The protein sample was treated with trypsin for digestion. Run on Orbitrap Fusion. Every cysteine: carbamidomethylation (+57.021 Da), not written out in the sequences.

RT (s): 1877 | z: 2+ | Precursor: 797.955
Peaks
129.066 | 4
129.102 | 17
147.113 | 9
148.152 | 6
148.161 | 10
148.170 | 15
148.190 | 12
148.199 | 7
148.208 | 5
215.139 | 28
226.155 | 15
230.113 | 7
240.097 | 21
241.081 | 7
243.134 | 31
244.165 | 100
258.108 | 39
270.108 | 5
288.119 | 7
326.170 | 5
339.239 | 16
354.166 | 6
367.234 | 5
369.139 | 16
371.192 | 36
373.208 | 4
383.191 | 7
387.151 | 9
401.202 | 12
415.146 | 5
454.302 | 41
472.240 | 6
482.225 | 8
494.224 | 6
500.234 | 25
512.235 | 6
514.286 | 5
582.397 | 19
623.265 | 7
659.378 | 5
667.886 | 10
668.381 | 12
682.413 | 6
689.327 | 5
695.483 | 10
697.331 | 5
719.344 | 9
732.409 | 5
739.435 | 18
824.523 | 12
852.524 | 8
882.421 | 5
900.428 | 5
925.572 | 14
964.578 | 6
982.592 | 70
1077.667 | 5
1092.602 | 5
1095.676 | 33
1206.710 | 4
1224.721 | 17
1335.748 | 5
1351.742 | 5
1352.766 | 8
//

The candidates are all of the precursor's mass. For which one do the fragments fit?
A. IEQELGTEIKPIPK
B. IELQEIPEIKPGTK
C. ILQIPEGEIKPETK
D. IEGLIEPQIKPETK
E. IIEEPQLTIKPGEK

Best fit: A

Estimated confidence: 0.99
Fragment assignments: {"147.113": "y1", "244.165": "y2", "454.302": "y4", "582.397": "y5", "695.483": "y6", "824.523": "y7", "925.572": "y8", "982.592": "y9", "1095.676": "y10", "1224.721": "y11", "1352.766": "y12", "243.134": "b2", "371.192": "b3", "500.234": "b4", "900.428": "b8", "1351.742": "b12", "129.102": "y1-H2O", "226.155": "y2-H2O", "339.239": "y3-H2O", "964.578": "y9-H2O", "1077.667": "y10-H2O", "1206.710": "y11-H2O", "1335.748": "y12-NH3", "667.886": "y12-H2O++", "668.381": "y12-NH3++", "732.409": "y13-H2O++", "354.166": "b3-NH3", "482.225": "b4-H2O", "882.421": "b8-H2O", "215.139": "a2", "472.240": "a4", "230.113": "internal EQ-CO", "240.097": "internal EQ-H2O", "258.108": "internal EQ", "270.108": "internal GTE-H2O", "288.119": "internal GTE", "369.139": "internal EQE-H2O", "387.151": "internal EQE", "401.202": "internal ELGT"}